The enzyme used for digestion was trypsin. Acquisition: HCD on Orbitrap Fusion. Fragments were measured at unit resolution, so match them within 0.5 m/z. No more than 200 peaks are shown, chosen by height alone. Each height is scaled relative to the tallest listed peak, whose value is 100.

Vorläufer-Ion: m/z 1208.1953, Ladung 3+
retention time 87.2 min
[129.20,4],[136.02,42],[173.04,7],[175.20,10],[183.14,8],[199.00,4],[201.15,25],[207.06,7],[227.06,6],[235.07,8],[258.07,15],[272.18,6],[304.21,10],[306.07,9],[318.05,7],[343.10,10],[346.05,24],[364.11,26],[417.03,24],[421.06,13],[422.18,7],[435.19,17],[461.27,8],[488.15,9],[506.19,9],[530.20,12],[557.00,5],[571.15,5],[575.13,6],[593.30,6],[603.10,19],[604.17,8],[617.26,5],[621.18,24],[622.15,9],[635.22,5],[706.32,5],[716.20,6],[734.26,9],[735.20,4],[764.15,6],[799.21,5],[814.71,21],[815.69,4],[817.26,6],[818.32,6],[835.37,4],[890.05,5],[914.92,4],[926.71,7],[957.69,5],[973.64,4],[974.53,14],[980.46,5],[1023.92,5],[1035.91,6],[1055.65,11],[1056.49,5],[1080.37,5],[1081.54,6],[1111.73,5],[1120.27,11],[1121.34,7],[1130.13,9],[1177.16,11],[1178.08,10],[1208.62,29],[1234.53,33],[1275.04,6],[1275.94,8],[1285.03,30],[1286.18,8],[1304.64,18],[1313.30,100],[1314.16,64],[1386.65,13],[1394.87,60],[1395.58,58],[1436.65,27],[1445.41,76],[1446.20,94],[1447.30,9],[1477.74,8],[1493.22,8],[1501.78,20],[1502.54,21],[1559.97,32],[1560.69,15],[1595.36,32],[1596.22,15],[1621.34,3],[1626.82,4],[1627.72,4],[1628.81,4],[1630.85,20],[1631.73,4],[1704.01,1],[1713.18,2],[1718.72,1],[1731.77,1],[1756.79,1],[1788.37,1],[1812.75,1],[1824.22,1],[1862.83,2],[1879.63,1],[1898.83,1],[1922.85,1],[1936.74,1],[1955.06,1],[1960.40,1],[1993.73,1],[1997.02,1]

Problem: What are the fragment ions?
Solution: [(175.20, "y1 +R"), (304.21, "y2 +E"), (530.20, "y4 +PE"), (617.26, "y5 +S"), (764.15, "y6 +F"), (1080.37, "y9 +NMA"), (814.71, "y13++"), (1120.27, "y18++"), (1177.16, "y19++ +N"), (1234.53, "y20++ +N"), (1285.03, "y21++ +T"), (1313.30, "y22++ +G"), (1445.41, "y24++ +TY"), (1501.78, "y25++ +I"), (201.15, "b2 +EA"), (364.11, "b3 +Y"), (435.19, "b4 +A"), (506.19, "b5 +A"), (621.18, "b6 +D"), (734.26, "b7 +I"), (1621.34, "y28-H2O++"), (183.14, "b2-H2O"), (346.05, "b3-H2O"), (417.03, "b4-H2O"), (488.15, "b5-H2O"), (603.10, "b6-H2O"), (980.46, "b9-H2O"), (173.04, "a2"), (593.30, "a6"), (706.32, "a7"), (1055.65, "y17++ or b10"), (1394.87, "y23++ or b24++"), (136.02, "imm. Y"), (604.17, "b6-H2O 13C"), (622.15, "b6 13C"), (735.20, "b7 13C")]

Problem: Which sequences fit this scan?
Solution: {"EAYAADITYGTNNEYGFDYLRDNMAFSPEER": 0.99}